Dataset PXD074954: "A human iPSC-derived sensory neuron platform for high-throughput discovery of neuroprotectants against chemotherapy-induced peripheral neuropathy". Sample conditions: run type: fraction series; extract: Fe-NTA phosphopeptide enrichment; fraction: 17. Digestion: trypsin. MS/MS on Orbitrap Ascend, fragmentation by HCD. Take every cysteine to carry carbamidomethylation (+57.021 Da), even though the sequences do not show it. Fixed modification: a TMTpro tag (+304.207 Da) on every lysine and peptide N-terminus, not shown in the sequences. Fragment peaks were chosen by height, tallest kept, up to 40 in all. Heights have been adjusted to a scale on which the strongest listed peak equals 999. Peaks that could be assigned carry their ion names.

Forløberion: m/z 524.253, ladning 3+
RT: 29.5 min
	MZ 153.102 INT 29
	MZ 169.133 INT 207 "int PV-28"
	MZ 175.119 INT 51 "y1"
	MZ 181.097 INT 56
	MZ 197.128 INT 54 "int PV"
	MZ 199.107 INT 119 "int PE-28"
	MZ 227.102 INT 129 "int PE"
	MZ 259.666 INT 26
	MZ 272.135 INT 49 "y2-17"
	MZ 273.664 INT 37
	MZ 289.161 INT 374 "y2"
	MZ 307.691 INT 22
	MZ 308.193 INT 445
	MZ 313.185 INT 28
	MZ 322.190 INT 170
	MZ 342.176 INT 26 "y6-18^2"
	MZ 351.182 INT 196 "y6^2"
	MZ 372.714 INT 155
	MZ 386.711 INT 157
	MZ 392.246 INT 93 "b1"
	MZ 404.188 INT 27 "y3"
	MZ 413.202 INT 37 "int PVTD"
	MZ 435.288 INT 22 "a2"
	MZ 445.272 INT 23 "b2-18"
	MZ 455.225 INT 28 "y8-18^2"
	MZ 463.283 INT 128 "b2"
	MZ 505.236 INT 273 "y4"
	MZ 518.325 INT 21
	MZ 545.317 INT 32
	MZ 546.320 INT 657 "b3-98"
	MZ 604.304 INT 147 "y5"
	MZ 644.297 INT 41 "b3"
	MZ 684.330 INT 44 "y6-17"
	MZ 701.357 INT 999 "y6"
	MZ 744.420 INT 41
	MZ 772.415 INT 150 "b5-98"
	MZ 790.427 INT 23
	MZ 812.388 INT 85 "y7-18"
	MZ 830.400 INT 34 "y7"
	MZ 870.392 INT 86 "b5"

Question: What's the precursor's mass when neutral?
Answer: Computed: 1569.737 Da. Method: (m/z − 1.00728) × 3.

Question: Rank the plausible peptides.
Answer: SAT[Phospho]PEPVTDNR (0.99)

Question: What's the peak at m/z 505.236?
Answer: Ion: y4. m/z: 505.236. Corresponds to the last 4 residues (TDNR), charge 1+.